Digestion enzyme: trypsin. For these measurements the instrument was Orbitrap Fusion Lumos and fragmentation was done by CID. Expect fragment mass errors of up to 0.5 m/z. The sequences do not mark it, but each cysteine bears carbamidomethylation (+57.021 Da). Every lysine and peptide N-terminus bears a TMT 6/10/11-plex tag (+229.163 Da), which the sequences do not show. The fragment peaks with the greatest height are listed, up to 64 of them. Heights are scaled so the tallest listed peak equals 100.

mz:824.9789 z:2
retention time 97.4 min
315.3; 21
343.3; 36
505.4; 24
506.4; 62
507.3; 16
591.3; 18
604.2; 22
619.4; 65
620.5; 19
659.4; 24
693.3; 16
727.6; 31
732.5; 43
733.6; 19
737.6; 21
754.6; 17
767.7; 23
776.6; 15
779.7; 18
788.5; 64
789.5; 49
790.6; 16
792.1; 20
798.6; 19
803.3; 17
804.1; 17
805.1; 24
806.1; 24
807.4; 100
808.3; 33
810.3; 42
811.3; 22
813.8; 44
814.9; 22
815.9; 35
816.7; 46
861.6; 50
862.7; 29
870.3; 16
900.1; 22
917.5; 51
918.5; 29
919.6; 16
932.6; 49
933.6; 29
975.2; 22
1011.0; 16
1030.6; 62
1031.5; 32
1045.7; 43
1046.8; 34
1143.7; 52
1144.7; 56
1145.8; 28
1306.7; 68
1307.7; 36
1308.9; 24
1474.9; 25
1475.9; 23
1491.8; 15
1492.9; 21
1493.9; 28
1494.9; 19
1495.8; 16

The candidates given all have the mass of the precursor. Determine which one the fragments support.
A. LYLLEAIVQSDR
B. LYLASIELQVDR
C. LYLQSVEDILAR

(A)
A count of matched b and y ions gives 16 for A, 7 for B and 9 for C.

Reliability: very high
Ion assignments:
ion	m/z
y(4)	505.4
y(5)	604.2
y(7)	788.5
y(8)	917.5
y(9)	1030.6
y(10)	1143.7
y(11)	1306.7
b(1)	343.3
b(2)	506.4
b(3)	619.4
b(4)	732.5
b(5)	861.6
b(6)	932.6
b(7)	1045.7
b(8)	1144.7
b(11)	1474.9
a(1)	315.3
a(3)	591.3
parent-H2O++	815.9
b(2) M+1	507.3
b(3) M+1	620.5
b(4) M+1	733.6
b(5) M+1	862.7
y(8) M+1	918.5
b(6) M+1	933.6
y(9) M+1	1031.5
b(7) M+1	1046.8
b(8) M+1	1145.8
y(11) M+1	1307.7
b(11) M+1	1475.9